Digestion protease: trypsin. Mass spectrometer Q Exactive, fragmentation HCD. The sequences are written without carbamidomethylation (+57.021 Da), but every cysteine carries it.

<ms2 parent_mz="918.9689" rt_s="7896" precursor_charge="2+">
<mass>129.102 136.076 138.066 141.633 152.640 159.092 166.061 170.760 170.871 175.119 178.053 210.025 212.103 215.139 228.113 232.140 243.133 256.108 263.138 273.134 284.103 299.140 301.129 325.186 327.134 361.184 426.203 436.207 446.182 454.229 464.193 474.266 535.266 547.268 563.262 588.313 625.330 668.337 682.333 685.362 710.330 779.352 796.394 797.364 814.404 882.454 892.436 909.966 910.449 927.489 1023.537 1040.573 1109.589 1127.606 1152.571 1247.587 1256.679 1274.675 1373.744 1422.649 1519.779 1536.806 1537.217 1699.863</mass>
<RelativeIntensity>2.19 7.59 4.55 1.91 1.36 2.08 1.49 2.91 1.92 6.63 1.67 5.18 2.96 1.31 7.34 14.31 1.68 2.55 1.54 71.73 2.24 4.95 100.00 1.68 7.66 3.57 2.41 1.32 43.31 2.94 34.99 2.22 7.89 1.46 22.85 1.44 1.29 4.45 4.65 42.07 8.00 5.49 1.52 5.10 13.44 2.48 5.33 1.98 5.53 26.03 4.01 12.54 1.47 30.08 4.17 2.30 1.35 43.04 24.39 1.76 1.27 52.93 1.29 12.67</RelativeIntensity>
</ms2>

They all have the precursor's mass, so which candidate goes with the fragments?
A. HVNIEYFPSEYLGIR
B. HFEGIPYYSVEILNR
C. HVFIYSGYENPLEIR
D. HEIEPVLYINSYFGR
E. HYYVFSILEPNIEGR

The answer is E.

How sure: 0.99
Peak annotations:
136.076  imm Y
175.119  y1
212.103  int PN
215.139  int LE-CO
232.140  y2
243.133  int LE
263.138  int YV
273.134  a2
299.140  int YY-CO
301.129  b2
325.186  int PNI
327.134  int YY
361.184  y3
426.203  int YYV
446.182  b3-H2O
454.229  int LEPN
464.193  b3
474.266  y4
535.266  a4
563.262  b4
588.313  y5
668.337  y6-NH3
682.333  b11++
685.362  y6
710.330  b5
779.352  b6-H2O
796.394  y7-H2O
797.364  b6
814.404  y7
882.454  a7
892.436  b7-H2O
909.966  precursor-H2O++
910.449  b7
927.489  y8
1023.537  b8
1040.573  y9
1109.589  y10-H2O
1127.606  y10
1152.571  b9
1274.675  y11
1373.744  y12
1519.779  y13-NH3
1536.806  y13
1699.863  y14